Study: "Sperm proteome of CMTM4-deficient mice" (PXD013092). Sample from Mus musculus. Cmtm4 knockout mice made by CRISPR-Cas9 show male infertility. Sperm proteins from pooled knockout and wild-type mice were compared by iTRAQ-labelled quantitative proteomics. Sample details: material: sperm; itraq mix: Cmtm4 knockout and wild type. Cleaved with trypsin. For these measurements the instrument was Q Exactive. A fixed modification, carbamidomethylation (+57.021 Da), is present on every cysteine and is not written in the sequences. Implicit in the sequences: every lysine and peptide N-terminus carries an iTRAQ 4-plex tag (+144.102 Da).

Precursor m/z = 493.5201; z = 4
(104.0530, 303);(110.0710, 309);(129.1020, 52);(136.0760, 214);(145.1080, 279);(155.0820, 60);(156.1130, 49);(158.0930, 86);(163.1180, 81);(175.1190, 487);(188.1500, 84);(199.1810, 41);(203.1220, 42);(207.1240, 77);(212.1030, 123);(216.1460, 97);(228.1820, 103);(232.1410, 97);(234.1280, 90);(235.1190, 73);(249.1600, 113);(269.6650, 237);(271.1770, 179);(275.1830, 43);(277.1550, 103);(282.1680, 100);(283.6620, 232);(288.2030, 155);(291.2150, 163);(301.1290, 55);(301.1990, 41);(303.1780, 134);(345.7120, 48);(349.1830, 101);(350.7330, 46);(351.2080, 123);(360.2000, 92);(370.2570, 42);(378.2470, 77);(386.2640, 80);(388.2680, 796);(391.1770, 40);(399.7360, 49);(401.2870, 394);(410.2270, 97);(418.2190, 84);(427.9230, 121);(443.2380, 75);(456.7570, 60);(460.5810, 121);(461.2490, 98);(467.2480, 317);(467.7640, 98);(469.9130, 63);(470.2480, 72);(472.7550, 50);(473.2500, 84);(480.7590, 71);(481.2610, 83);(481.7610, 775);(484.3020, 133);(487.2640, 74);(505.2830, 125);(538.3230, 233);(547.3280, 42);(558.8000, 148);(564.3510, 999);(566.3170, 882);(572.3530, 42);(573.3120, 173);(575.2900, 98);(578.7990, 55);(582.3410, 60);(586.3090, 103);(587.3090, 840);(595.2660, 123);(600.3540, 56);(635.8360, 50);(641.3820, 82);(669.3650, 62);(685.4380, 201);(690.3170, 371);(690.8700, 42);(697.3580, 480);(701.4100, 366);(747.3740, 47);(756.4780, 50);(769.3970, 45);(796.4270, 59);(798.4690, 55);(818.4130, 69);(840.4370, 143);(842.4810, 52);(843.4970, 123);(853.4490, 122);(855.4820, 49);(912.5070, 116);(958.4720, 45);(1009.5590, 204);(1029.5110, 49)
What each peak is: 175.1190 = y1 +R, 288.2030 = y2 +L, 401.2870 = y3 +I, 564.3510 = y4 +Y, 701.4100 = y5 +H, 351.2080 = y5^2, 798.4690 = y6 +P, 399.7360 = y6^2, 855.4820 = y7 +G, 912.5070 = y8 +G, 456.7570 = y8^2, 1009.5590 = y9 +P, 505.2830 = y9^2, 641.3820 = y10^2 +K, 427.9230 = y10^3, 216.1460 = b1 +A, 303.1780 = b2 +S, 360.2000 = b3 +G, 461.2490 = b4 +T, 575.2900 = b5 +N, 690.3170 = b6 +D, 481.7610 = b7^2 +K, 558.8000 = b9^2 +PG, 587.3090 = b10^2 +G, 635.8360 = b11^2 +P, 469.9130 = b12^3 +H, 158.0930 = y1-17, 271.1770 = y2-17, 547.3280 = y4-17, 443.2380 = b4-18, 472.7550 = b7-18^2, 473.2500 = b7-17^2, 578.7990 = b10-17^2, 188.1500 = a1, 275.1830 = a2, 155.0820 = int PG, 207.1240 = int PH-28, 212.1030 = int PGG, 235.1190 = int PH, 249.1600 = int YI-28, 277.1550 = int YI, 301.1290 = int HY, 370.2570 = int KP, 484.3020 = int KPGG, 110.0710 = imm. H, 136.0760 = imm. Y, 145.1080 = cleaved tag, 470.2480 = b12^3 M+1
ID: ASGTNDKPGGPHYILR
Confidence: 0.99
Elemental formula: C81[13C]6H139N25[15N]2O25
Monoisotopic mass: 1970.0577 Da
Mass error: -3.3 ppm
Protein's organism: Mus musculus
Order taken from the database: none